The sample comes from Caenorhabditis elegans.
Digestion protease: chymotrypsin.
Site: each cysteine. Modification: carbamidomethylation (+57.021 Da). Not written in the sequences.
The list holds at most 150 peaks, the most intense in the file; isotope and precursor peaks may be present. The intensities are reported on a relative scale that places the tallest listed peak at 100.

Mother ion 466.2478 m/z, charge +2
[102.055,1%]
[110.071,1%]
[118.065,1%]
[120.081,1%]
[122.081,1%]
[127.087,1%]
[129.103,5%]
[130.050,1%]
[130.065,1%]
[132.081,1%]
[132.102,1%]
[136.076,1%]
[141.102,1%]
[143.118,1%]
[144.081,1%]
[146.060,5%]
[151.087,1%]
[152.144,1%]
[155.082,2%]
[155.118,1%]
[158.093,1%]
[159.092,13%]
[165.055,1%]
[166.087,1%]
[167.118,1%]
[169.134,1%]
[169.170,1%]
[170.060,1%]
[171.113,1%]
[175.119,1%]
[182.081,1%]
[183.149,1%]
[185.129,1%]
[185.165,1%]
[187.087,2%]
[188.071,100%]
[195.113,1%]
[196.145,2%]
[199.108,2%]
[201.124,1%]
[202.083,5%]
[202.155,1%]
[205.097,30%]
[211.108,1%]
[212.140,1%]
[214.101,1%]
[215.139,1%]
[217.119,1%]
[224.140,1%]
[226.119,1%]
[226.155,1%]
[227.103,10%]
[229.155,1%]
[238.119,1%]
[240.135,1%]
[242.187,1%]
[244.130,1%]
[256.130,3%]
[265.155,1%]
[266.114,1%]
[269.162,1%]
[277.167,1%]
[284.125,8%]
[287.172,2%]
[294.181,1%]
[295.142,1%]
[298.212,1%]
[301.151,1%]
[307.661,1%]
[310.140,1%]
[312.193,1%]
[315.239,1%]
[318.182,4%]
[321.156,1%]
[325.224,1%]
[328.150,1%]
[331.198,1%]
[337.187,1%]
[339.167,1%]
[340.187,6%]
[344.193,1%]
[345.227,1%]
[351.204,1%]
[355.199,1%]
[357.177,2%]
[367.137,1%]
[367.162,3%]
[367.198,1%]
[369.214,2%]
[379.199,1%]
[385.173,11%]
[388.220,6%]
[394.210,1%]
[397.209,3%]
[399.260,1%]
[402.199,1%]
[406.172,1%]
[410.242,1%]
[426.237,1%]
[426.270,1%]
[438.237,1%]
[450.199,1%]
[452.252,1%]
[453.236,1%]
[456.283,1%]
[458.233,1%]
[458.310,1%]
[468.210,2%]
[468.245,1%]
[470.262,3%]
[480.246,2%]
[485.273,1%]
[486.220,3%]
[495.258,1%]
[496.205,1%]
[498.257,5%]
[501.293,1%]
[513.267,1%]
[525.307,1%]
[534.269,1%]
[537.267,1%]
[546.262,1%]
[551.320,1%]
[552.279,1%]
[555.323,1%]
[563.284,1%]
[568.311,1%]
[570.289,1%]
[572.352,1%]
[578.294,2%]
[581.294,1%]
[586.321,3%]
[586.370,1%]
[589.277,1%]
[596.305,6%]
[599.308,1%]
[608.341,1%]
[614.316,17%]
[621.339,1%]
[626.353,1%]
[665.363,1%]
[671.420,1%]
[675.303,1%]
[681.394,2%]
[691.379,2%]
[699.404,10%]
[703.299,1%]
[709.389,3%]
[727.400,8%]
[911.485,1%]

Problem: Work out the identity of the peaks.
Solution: y1+ at 205.097, y2+ at 318.182, b3+ at 331.198, b4+ at 388.220, b5+ at 485.273, b6+ at 614.316, b6++ at 307.661, b7+ at 727.400, y1-H2O+ at 187.087, b2-H2O+ at 212.140, b5-NH3+ at 468.245, b6-H2O+ at 596.305, b7-H2O+ at 709.389, b7-H2O++ at 355.199, a2+ at 202.155, a6+ at 586.321, a7+ at 699.404, internal-TGP-H2O at 238.119, internal-TGP at 256.130, internal-GPE-H2O at 266.114, internal-GPE at 284.125, internal-PEI at 340.187, internal-TTGP at 357.177, internal-TGPE at 385.173, internal-GPEI at 397.209, immonium E at 102.055, immonium W at 159.092

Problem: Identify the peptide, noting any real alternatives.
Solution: KTTGPEIW, probability 0.99

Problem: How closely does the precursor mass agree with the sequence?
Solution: The mass error is 0.0 ppm, as the calculated m/z is 466.2478.

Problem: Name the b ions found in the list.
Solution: b3, b4, b5, b6 and b7.

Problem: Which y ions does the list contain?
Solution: y1 and y2.

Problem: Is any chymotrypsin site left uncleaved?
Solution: Missed cleavages: none.